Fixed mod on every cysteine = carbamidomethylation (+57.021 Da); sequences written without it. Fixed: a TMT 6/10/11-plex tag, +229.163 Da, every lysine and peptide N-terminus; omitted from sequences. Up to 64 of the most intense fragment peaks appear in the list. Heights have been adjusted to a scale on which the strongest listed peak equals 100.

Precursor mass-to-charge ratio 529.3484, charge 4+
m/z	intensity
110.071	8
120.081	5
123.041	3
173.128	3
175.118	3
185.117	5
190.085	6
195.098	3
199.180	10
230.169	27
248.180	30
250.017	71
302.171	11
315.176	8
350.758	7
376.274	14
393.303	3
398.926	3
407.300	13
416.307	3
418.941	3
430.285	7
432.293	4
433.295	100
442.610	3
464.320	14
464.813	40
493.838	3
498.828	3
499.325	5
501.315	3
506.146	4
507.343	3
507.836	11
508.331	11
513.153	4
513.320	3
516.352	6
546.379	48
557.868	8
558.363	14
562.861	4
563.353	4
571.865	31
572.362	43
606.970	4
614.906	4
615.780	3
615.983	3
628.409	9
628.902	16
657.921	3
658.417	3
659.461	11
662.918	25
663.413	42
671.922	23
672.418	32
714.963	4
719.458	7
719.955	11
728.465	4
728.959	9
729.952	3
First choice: KLINSQISLLIGK
Confidence in the match: almost certain
PTMs: only the fixed ones
Formula: C89[13C]12H179N20[15N]3O24
Calculated mass: 2113.3807 Da
Precursor mass error: -7.7 ppm
Backbone bonds with an ion: 11 of 12
From protein: Phosphatidylinositol 4,5-bisphosphate 3-kinase catalytic subunit delta isoform (Pik3cd, O35904)
Residues: 111-123
Neutral mass: 2113.364 Da
Assigned peaks:
cleaved tag: 230.169
b2++: 350.758
y1: 376.274
b3++: 407.300
y2: 433.295
b4++: 464.320
b5-H2O++: 498.828
b5-NH3++: 499.325
b5++: 507.836
y3: 546.379
b6-H2O++: 562.861
b6-NH3++: 563.353
b6++: 571.865
b6++ 13C: 572.362
b7++: 628.409
y4: 659.461
b8-H2O++: 662.918
b8-NH3++: 663.413
b8++: 671.922
b8++ 13C: 672.418
b9-H2O++: 719.458
b9-NH3++: 719.955
b9++: 728.465

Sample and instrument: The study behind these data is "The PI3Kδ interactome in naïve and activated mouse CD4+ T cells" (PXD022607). Material from Mus musculus was analysed. The protease used was trypsin. Acquired on Q Exactive Plus with HCD.